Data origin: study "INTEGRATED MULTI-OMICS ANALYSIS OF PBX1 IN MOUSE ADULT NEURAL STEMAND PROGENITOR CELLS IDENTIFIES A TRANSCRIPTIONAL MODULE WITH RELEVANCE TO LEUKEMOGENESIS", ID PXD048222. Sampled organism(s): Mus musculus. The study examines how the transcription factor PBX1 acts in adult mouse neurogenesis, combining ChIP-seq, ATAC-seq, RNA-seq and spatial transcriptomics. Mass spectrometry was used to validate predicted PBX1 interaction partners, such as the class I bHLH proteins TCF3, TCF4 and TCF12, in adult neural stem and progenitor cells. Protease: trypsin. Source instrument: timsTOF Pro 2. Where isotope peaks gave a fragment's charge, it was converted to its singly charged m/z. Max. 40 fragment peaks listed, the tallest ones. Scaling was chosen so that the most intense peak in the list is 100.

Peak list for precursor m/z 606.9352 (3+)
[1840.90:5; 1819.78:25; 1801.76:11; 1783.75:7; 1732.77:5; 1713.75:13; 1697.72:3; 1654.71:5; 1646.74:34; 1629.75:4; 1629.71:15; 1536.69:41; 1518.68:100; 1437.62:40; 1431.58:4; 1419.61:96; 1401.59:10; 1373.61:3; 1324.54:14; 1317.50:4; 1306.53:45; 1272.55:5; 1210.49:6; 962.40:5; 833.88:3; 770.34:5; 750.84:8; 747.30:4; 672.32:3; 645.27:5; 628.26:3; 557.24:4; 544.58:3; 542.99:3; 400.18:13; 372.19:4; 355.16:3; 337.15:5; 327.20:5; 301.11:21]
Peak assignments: -
Match: not identified